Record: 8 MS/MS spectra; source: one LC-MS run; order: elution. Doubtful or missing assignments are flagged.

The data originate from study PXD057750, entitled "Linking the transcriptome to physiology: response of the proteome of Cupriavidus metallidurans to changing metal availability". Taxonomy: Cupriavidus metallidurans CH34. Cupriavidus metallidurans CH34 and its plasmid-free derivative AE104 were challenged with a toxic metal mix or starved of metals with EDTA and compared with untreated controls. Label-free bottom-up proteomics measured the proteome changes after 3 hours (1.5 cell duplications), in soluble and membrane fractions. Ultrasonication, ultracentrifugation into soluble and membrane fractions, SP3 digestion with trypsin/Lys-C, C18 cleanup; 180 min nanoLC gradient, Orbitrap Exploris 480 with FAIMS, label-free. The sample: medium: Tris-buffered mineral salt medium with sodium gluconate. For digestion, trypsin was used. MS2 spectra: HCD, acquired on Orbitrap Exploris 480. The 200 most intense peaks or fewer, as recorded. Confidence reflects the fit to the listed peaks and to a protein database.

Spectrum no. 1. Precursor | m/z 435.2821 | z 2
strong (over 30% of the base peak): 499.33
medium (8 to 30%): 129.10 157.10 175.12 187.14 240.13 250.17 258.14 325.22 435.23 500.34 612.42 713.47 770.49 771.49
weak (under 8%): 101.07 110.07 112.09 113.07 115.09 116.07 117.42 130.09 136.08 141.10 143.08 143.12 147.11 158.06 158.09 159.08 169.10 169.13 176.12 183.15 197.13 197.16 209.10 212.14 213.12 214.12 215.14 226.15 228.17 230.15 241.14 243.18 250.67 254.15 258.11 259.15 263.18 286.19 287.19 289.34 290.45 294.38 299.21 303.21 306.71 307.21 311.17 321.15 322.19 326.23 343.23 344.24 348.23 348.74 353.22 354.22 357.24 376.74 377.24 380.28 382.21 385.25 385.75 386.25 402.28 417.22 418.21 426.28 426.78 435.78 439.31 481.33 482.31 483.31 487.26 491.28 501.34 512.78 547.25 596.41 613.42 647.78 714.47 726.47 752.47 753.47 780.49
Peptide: VGTIPVKR - 0.99
Calculated mass: 868.5494 Da; Error: +0.2 ppm; Taxon: Cupriavidus metallidurans; Precursor neutral mass: 868.550 Da; Termini: one end was not made by the enzyme
Fragment matches: 499.33 (y4+), 770.49 (y7+), 500.34 (y4+ isotope), 258.14 (b3+), 175.12 (y1+), 240.13 (b3-H2O+), 250.17 (y4++), 325.22 (int. PVK), 157.10 (b2+), 187.14 (int. TI-CO), 713.47 (y6+), 129.10 (a2+), 771.49 (y7+ isotope), 612.42 (y5+), 169.13 (int. PV-CO), 482.31 (y4-NH3+), 385.75 (y7++), 197.13 (int. PV), 714.47 (y6+ isotope), 250.67 (y4++ isotope), 376.74 (y7-H2O++), 752.47 (y7-H2O+), 613.42 (y5+ isotope), 326.23 (int. PVK isotope), 353.22 (b4-H2O+), 159.08 (int. GT), 386.25 (y7++ isotope), 286.19 (y2-NH3+), 426.28 (parent-H2O++), 306.71 (y5++), 303.21 (y2+), 753.47 (y7-H2O+ isotope), 215.14 (int. TI), 402.28 (y3+), 230.15 (a3+), 241.14 (b3-H2O+ isotope), 259.15 (b3+ isotope), 377.24 (y7-H2O++ isotope), 426.78 (parent-H2O++ isotope), 481.33 (y4-H2O+), 501.34 (y4+ 2nd isotope), 483.31 (y4-NH3+ isotope), 158.09 (y1-NH3+), 385.25 (y3-NH3+), 348.23 (y6-H2O++), 307.21 (y5++ isotope), 348.74 (y6-H2O++ isotope), 228.17 (int. VK), 176.12 (y1+ isotope), 287.19 (y2-NH3+ isotope), 112.09 (imm. R-NH3)

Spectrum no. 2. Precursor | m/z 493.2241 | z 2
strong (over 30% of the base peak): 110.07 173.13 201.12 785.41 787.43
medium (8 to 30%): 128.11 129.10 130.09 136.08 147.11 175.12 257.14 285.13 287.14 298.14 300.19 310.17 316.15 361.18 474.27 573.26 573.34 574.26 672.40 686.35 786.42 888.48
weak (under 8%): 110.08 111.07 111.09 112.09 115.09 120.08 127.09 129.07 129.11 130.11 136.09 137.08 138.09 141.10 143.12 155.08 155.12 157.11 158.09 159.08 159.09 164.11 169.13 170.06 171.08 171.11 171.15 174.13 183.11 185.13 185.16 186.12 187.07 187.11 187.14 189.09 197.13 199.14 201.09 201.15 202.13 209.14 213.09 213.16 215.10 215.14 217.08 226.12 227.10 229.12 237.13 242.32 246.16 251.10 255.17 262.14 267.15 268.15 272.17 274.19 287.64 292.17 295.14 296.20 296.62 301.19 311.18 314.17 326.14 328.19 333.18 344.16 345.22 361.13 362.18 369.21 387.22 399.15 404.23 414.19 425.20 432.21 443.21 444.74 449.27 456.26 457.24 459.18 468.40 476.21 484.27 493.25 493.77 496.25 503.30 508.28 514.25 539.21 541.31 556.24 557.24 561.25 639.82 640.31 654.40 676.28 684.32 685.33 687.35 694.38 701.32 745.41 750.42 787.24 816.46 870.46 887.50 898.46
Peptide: HFFEN[Deamidated]YK - 0.45
Precursor neutral mass: 984.434 Da
Fragment matches: 110.07 (imm. H), 136.08 (imm. Y), 129.10 (y1-H2O+), 147.11 (y1+), 285.13 (b2+), 130.09 (y1-NH3+), 310.17 (y2+), 257.14 (a2+), 120.08 (imm. F), 425.20 (y3+), 137.08 (imm. Y isotope), 414.19 (b3-H2O+), 432.21 (b3+), 701.32 (y5+), 111.07 (imm. H isotope), 130.11 (y1-H2O+ isotope), 561.25 (b4+), 676.28 (b5+), 292.17 (y2-H2O+), 311.18 (y2+ isotope)

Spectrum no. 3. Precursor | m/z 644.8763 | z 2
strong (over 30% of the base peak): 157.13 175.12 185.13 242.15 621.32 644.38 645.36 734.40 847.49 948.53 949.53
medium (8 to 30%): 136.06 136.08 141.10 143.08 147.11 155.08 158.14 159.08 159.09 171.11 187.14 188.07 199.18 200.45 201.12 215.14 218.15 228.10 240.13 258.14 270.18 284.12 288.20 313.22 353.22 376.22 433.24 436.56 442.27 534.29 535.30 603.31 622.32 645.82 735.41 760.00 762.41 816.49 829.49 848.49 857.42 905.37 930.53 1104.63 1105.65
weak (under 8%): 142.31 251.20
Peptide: ALGVTLLSTGGTAK - 0.99
Calculated mass: 1287.7398 Da; Error: -1.4 ppm; Taxon: Cupriavidus metallidurans; Precursor neutral mass: 1287.738 Da; Termini: one end was not made by the enzyme
Fragment matches: 948.53 (y10+), 242.15 (b3+), 157.13 (a2+), 621.32 (y7+), 185.13 (b2+), 734.40 (y8+), 949.53 (y10+ isotope), 847.49 (y9+), 1104.63 (y12+), 534.29 (y6+), 215.14 (int. TL), 258.14 (int. GVT), 433.24 (y5+), 240.13 (int. GVT-H2O), 201.12 (y2-NH3+), 171.11 (int. LG), 376.22 (y4+), 735.41 (y8+ isotope), 848.49 (y9+ isotope), 159.08 (int. TG), 187.14 (int. TL-CO), 147.11 (y1+), 218.15 (y2+), 603.31 (y7-H2O+), 622.32 (y7+ isotope), 930.53 (y10-H2O+), 270.18 (int. LGV), 442.27 (b5+), 158.14 (a2+ isotope)

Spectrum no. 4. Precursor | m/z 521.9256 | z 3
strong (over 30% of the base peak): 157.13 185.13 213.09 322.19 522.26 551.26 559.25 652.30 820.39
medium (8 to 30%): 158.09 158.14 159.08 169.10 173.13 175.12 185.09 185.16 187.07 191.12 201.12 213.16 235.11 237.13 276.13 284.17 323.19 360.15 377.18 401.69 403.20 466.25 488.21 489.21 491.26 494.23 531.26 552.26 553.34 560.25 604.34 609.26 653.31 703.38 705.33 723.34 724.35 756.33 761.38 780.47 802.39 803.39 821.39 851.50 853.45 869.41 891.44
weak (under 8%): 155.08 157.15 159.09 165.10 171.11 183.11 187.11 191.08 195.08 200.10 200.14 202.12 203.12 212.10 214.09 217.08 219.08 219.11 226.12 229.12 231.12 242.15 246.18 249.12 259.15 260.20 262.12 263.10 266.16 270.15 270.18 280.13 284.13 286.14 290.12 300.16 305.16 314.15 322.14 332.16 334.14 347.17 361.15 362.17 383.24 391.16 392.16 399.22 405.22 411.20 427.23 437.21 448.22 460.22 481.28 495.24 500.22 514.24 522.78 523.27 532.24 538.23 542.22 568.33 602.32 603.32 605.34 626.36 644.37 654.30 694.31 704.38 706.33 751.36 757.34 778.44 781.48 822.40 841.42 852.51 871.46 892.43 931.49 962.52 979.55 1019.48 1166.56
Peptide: AIPDFQAPATGGDFR via the M+1 peak - 0.99
Calculated mass: 1561.7525 Da; Taxon: Cupriavidus metallidurans; Precursor neutral mass: 1562.755 Da (M+1 peak)
Fragment matches: 157.13 (a2+), 322.19 (y2+), 820.39 (y8+), 185.13 (b2+), 559.25 (int. PDFQA), 652.30 (y6+), 551.26 (y5+), 175.12 (y1+), 821.39 (y8+ isotope), 488.21 (int. PDFQ), 723.34 (y7+), 360.15 (int. PDF), 802.39 (y8-H2O+), 323.19 (y2+ isotope), 494.23 (y4+), 560.25 (int. PDFQA isotope), 891.44 (y9+), 276.13 (y5++), 401.69 (y8-H2O++), 803.39 (y8-H2O+ isotope), 705.33 (y7-H2O+), 552.26 (y5+ isotope), 158.09 (y1-NH3+), 158.14 (a2+ isotope), 489.21 (int. PDFQ isotope), 347.17 (int. FQA), 1019.48 (y10+), 437.21 (y3+), 270.15 (int. PAT), 391.16 (int. DFQ), 219.11 (y3++), 822.40 (y8+ 2nd isotope), 1166.56 (y11+), 706.33 (y7-H2O+ isotope), 362.17 (y7++), 305.16 (y2-NH3+)

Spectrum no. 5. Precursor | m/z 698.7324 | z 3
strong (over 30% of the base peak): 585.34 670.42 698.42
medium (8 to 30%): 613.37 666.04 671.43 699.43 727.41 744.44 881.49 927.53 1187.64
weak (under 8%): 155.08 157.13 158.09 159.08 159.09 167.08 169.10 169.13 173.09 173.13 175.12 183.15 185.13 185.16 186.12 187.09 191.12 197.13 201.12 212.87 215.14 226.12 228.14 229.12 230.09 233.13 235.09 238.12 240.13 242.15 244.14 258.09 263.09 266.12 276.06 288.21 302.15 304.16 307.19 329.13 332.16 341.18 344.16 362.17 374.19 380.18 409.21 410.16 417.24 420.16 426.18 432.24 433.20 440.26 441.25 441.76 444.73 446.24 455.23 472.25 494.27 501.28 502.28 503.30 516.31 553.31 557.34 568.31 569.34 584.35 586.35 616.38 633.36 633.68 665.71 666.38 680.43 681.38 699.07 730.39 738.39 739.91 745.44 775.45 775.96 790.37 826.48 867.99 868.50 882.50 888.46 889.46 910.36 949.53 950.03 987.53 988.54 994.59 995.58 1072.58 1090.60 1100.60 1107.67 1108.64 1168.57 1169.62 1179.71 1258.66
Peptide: VPYK[Carbamidomethyl]GSVQAIIHQLTGGIR - 0.70
Precursor neutral mass: 2093.175 Da
Fragment matches: 727.41 (y7-NH3+), 881.49 (y8+), 744.44 (y7+), 666.04 (y18+++ isotope), 441.25 (y8++), 665.71 (y18+++), 175.12 (y1+), 616.38 (y6+), 994.59 (y9+), 169.13 (a2+), 197.13 (b2+), 882.50 (y8+ isotope), 775.45 (y15++), 503.30 (y5+), 288.21 (y2+), 987.53 (b9+), 949.53 (y17++), 666.38 (y18+++ 2nd isotope), 745.44 (y7+ isotope), 441.76 (y8++ isotope), 1100.60 (b10+), 158.09 (y1-NH3+), 1107.67 (y10+), 950.03 (y17++ isotope), 988.54 (b9+ isotope), 494.27 (b9++), 228.14 (int. GGI), 739.91 (b13++), 446.24 (int. PYK[Carbamidomethyl]), 867.99 (y16++), 633.36 (y17+++), 432.24 (y8-H2O++)

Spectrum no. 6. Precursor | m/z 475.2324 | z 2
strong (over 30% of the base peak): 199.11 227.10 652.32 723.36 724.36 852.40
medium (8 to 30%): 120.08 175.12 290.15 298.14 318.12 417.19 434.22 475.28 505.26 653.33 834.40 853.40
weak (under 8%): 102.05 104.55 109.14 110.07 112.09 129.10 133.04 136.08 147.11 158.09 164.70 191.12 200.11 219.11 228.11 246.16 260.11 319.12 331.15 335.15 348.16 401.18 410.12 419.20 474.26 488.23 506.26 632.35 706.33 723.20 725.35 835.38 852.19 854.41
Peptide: PEAFAVC[Carbamidomethyl]R - 0.99
Calculated mass: 948.4487 Da; Error: +1.6 ppm; Taxon: Cupriavidus metallidurans; Precursor neutral mass: 948.450 Da; Termini: one end was not made by the enzyme
Fragment matches: 723.36 (y6+), 199.11 (a2+), 852.40 (y7+), 227.10 (b2+), 652.32 (y5+), 724.36 (y6+ isotope), 298.14 (b3+), 853.40 (y7+ isotope), 505.26 (y4+), 175.12 (y1+), 318.12 (y2-NH3+), 653.33 (y5+ isotope), 120.08 (imm. F), 434.22 (y3+), 834.40 (y7-H2O+), 417.19 (y3-NH3+), 290.15 (int. AFA), 335.15 (y2+), 219.11 (int. AF), 200.11 (a2+ isotope), 506.26 (y4+ isotope), 348.16 (int. EAF), 112.09 (imm. R-NH3), 191.12 (int. AF-CO), 158.09 (y1-NH3+), 228.11 (b2+ isotope), 835.38 (y7-NH3+), 419.20 (int. EAFA), 133.04 (imm. C(cam)), 854.41 (y7+ 2nd isotope), 488.23 (y4-NH3+), 102.05 (imm. E), 260.11 (int. VC[Carbamidomethyl]), 706.33 (y6-NH3+)

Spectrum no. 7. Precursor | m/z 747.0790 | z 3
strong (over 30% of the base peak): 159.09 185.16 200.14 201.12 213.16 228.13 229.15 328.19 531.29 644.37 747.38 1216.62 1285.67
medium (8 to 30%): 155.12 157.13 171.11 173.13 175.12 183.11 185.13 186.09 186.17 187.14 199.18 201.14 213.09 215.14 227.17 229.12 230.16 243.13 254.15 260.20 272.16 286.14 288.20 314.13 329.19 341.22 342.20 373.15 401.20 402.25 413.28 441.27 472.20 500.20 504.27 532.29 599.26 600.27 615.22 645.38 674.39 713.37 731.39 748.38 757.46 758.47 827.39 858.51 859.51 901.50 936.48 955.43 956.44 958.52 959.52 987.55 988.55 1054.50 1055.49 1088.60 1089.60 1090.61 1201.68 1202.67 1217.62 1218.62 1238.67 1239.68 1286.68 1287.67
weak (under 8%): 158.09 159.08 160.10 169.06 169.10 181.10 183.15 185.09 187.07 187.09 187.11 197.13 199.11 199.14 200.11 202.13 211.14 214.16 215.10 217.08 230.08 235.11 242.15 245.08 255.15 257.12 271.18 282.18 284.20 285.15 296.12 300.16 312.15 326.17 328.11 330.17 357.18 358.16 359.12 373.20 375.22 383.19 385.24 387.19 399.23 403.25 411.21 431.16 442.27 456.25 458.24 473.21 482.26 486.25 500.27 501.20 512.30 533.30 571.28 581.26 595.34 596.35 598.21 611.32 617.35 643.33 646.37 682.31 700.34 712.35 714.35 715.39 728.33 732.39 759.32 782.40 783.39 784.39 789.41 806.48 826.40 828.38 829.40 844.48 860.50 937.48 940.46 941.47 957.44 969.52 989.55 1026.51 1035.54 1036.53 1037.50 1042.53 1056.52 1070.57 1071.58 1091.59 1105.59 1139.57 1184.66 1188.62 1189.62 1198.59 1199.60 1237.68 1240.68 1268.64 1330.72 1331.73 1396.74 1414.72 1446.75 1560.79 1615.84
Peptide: LVDIIASLEPT[Dehydrated]FGGINLEDIK - 0.85
Calculated mass: 2238.2147 Da; Error: +0.2 ppm; Taxon: Cupriavidus metallidurans; Precursor neutral mass: 2238.215 Da
Fragment matches: 185.16 (a2+), 328.19 (b3+), 228.13 (int. GGI), 1285.67 (y12+), 213.16 (b2+), 1286.68 (y12+ isotope), 254.15 (int. IAS-H2O), 342.20 (int. DII), 958.52 (y9+), 441.27 (b4+), 260.20 (y2+), 731.39 (y6+), 329.19 (b3+ isotope), 472.20 (int. NLED), 504.27 (y4+), 413.28 (a4+), 272.16 (int. IAS), 186.17 (a2+ isotope), 1287.67 (y12+ 2nd isotope), 959.52 (y9+ isotope), 341.22 (int. INL), 401.20 (int. ASLE), 901.50 (y8+), 617.35 (y5+), 375.22 (y3+), 1105.59 (y10+), 357.18 (int. NLE), 330.17 (int. SLE), 732.39 (y6+ isotope), 285.15 (int. GIN), 442.27 (b4+ isotope), 312.15 (int. SLE-H2O), 1414.72 (y13+), 1188.62 (y11+), 385.24 (int. IIAS), 214.16 (b2+ isotope), 255.15 (int. IAS-H2O isotope), 1189.62 (y11+ isotope), 1268.64 (y12-NH3+), 844.48 (y7+)

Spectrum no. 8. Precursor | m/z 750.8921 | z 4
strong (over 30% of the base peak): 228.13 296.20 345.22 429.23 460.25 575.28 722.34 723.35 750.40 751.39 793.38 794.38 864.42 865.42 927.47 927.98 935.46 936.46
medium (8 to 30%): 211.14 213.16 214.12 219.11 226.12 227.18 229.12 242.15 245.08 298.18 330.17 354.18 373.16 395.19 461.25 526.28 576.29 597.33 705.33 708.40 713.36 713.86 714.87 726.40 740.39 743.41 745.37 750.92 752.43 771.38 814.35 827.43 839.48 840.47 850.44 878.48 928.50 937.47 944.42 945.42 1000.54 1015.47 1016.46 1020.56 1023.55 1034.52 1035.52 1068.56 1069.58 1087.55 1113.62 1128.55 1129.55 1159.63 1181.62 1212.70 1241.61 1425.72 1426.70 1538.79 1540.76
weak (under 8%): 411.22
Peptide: VTIDPSLLADDKDLLEDLVAAAFN[Deamidated]DAVR - 0.90
Calculated mass: 2999.5339 Da; Error: +1.8 ppm; Taxon: Cupriavidus metallidurans; Precursor neutral mass: 2999.539 Da
Fragment matches: 722.34 (y6+), 864.42 (y8+), 575.28 (y5+), 793.38 (y7+), 935.46 (y9+), 460.25 (y4+), 936.46 (y9+ isotope), 345.22 (y3+), 723.35 (y6+ isotope), 927.98 (b17++ isotope), 429.23 (b4+), 865.42 (y8+ isotope), 927.47 (b17++), 296.20 (b3-H2O+), 229.12 (int. ID), 576.29 (y5+ isotope), 839.48 (b8+), 526.28 (b5+), 726.40 (b7+), 227.18 (int. LL), 214.12 (int. AAA), 1034.52 (y10+), 213.16 (int. LV), 242.15 (int. VAA), 219.11 (int. AF), 245.08 (int. ED), 298.18 (int. PSL), 597.33 (int. PSLLAD), 937.47 (y9+ 2nd isotope), 330.17 (int. TID), 1035.52 (y10+ isotope), 708.40 (b7-H2O+), 705.33 (y6-NH3+), 740.39 (b14-NH3++)